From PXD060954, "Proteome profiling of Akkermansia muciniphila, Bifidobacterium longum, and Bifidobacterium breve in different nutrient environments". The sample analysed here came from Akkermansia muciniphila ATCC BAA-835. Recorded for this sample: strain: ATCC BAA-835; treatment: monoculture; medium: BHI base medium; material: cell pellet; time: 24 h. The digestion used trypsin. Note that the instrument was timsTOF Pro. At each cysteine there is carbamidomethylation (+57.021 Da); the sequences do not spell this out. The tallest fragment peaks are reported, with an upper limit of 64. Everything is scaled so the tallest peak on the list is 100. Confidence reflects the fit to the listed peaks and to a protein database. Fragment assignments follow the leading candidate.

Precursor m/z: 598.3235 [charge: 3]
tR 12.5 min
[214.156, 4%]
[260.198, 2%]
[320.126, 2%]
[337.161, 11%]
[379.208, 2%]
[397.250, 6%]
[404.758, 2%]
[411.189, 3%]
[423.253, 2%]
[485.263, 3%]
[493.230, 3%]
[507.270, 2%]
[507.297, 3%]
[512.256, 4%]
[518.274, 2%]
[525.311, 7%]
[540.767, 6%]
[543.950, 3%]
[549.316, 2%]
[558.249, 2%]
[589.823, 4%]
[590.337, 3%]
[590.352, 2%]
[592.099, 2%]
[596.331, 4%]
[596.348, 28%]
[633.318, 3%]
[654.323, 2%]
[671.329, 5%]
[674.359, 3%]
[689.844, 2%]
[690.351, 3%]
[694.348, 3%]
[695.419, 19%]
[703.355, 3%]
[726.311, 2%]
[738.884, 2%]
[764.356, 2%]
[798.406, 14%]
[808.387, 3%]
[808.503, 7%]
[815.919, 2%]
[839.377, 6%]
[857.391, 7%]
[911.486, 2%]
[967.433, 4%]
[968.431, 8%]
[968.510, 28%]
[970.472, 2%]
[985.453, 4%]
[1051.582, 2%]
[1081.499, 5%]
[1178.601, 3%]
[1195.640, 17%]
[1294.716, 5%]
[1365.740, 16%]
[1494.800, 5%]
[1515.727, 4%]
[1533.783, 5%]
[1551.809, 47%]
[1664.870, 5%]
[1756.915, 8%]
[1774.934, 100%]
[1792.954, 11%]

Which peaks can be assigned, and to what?
| m/z | ion |
|---|---|
| 260.20 | y_2+ +LK |
| 397.25 | y_3+ +H |
| 525.31 | y_4+ +Q |
| 596.35 | y_5+ +A |
| 695.42 | y_6+ +V |
| 808.50 | y_7+ +L |
| 404.76 | y_7++ |
| 1051.58 | y_10+ +GGE |
| 590.35 | y_11++ +K |
| 1294.72 | y_12+ +D |
| 1365.74 | y_13+ +A |
| 1494.80 | y_14+ +E |
| 1551.81 | y_15+ +G |
| 1664.87 | y_16+ +L |
| 985.45 | b_10+ |
| 493.23 | b_10++ |
| 1533.78 | b_15+ |
| 738.88 | y_14-H2O++ |
| 411.19 | b_4-NH3+ |
| 839.38 | b_9-NH3+ |
| 967.43 | b_10-H2O+ |
| 968.43 | b_10-NH3+ |
| 1081.50 | b_11-NH3+ |
| 540.77 | b_11-H2O++ |
| 689.84 | b_14-H2O++ |
| 690.35 | b_14-NH3++ |
| 1515.73 | b_15-H2O+ |
| 214.16 | a_2+ |
| 1792.95 | p+ |
| 337.16 | internal AQH |
| 379.21 | internal QHL |

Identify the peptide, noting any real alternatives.
#1 QLGEADKGGELVAQHLK | very high, 99%

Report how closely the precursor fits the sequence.
The mass error is +0.4 ppm, as the calculated m/z is 598.3232.

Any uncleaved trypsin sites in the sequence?
1 found, after K7.

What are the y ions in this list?
y2, y3, y4, y5, y6, y7, y10, y11, y12, y13, y14, y15 and y16.